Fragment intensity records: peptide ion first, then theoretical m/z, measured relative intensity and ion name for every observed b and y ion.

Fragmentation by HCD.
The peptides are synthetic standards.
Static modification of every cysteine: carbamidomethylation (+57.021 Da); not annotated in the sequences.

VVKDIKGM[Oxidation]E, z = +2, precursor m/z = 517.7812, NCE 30
  148.060 [80] <y1>
  199.144 [290] <b2>
  295.096 [20] <y2>
  352.117 [50] <y3>
  418.713 [999] <y7(2+)>
  442.266 [70] <b4>
  444.255 [50] <b8(2+)>
  468.247 [360] <y8(2+)>
  480.212 [110] <y4>
  555.350 [60] <b5>
  593.296 [150] <y5>
  708.323 [470] <y6>
  836.418 [739] <y7>
  935.487 [70] <y8>

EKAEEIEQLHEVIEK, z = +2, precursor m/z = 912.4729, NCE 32
  147.113 [406] <y1>
  258.145 [999] <b2>
  276.155 [812] <y2>
  329.182 [656] <b3>
  389.239 [702] <y3>
  458.225 [265] <b4>
  488.308 [468] <y4>
  587.267 [187] <b5>
  604.301 [187] <b10(2+)>
  617.350 [421] <y5>
  668.823 [515] <b11(2+)>
  700.351 [281] <b6>
  718.357 [406] <b12(2+)>
  748.386 [125] <y12(2+)>
  754.409 [765] <y6>
  774.899 [125] <b13(2+)>
  783.904 [359] <y13(2+)>
  829.394 [94] <b7>
  839.420 [109] <b14(2+)>
  847.952 [234] <y14(2+)>
  867.493 [359] <y7>
  957.452 [125] <b8>
  995.552 [312] <y8>
  1070.536 [109] <b9>
  1124.595 [687] <y9>
  1207.595 [172] <b10>
  1237.679 [500] <y10>
  1336.638 [203] <b11>
  1366.721 [421] <y11>
  1435.706 [297] <b12>
  1495.764 [297] <y12>
  1548.790 [187] <b13>
  1566.801 [437] <y13>

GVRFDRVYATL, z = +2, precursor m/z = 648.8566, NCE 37
  132.102 [285] <y1>
  157.097 [238] <b2>
  233.150 [809] <y2>
  313.198 [333] <b3>
  366.201 [714] <b6(2+)>
  415.735 [95] <b7(2+)>
  497.267 [285] <b8(2+)>
  532.785 [238] <b9(2+)>
  570.812 [190] <y9(2+)>
  575.294 [999] <b5>
  583.309 [333] <b10(2+)>
  722.420 [619] <y6>
  837.446 [190] <y7>
  984.515 [619] <y8>